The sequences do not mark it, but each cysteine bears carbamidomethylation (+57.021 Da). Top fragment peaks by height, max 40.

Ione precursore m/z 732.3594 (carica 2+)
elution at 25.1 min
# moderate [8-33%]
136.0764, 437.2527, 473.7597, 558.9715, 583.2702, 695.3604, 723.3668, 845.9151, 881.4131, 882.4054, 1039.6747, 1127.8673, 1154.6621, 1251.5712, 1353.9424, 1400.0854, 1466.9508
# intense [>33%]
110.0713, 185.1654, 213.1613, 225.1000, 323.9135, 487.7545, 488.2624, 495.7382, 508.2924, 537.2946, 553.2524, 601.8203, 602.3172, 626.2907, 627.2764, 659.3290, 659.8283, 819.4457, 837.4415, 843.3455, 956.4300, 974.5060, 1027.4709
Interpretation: VISHAISEHVEDAG - 0.99
Mods: none
Calculated monoisotopic mass: 1462.7052 Da
Cleavages seen: 9 of 13
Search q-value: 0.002
Source protein: Carbamoyl-phosphate synthase [ammonia], mitochondrial (Cps1, Q8C196)
Protein positions: 1187-1200
Taxon: Mus musculus
Neutral mass: 1462.704 Da
Stretches of unproven order: V1-I2, S3-H4, S7-E8, A13-G14
Annotation: 110.0713 imm. H, 185.1654 a2, 213.1613 b2, 225.1000 SH internal, 437.2527 b4, 487.7545 b9 2+, 508.2924 b5, 537.2946 b10 2+, 601.8203 b11 2+, 602.3172 b11 2+ 13C, 626.2907 y12 2+, 627.2764 y6, 659.3290 b12 2+, 659.8283 b12 2+ 13C, 723.3668 prec-H2O 2+, 819.4457 b8-H2O, 837.4415 b8, 843.3455 y8, 956.4300 y9, 974.5060 b9, 1027.4709 y10, 1251.5712 y12

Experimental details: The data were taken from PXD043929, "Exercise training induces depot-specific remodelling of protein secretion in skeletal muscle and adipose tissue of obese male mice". The sample was taken from Mus musculus. The proteins were cleaved with trypsin.